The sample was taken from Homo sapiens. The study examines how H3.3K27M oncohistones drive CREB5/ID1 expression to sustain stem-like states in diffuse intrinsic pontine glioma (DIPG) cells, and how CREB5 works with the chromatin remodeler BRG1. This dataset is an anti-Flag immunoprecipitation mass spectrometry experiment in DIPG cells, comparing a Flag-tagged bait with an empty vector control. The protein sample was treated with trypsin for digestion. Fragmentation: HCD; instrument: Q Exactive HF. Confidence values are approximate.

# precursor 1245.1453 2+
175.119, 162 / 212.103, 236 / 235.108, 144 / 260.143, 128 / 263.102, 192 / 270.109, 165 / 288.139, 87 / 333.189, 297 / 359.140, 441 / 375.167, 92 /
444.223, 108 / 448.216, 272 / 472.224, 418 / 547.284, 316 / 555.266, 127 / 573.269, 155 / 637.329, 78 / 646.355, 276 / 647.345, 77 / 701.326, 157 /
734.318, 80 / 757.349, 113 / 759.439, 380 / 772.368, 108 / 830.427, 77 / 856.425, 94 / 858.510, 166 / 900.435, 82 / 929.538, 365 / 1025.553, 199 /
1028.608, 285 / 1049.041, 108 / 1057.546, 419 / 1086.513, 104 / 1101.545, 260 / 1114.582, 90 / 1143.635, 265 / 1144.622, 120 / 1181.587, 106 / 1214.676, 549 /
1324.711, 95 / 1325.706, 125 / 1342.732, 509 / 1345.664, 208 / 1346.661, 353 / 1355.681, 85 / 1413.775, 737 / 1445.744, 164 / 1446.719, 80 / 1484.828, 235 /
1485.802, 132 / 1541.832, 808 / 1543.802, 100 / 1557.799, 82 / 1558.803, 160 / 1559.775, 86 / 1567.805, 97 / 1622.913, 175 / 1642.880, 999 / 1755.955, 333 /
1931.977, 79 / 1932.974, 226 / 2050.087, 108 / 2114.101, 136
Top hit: DFIPNM(+15.99)ITGAAQADVAVLVVDASR, probability 99%
Modifications: oxidation on M6; Elemental formula: C108H177N29O36S; Theoretical neutral mass: 2488.2632 Da; Matched intensity: 73%; Cleavages seen: 19 of 23; Protein: HBS1-like protein (HBS1L, Q9Y450); Location: 350-373; Organism: Homo sapiens; Measured neutral mass: 2488.276 Da
Peak labels:
- y17, 1642.880
- y16, 1541.832
- y14, 1413.775
- y12, 1214.676
- y13, 1342.732
- int PNM(+15.99), 359.140
- y21²⁺, 1057.546
- int IPNM(+15.99), 472.224
- y7, 759.439
- y9, 929.538
- b13, 1346.661
- y18, 1755.955
- y5, 547.284
- y3, 333.189
- y10, 1028.608
- y6, 646.355
- y4, 448.216
- y11, 1143.635
- int PN, 212.103
- y15, 1484.828
- y21-CH4SO²⁺, 1025.553
- b2, 263.102
- y8, 858.510
- y1, 175.119
- int PNM(+15.99)IT, 573.269
- a2, 235.108
- y21, 2114.101
- y13-NH3, 1325.706
- y21-NH3²⁺, 1049.041
- y21-CH4SO, 2050.087
- y13-H2O, 1324.711
- int NM(+15.99)I, 375.167
- b6, 734.318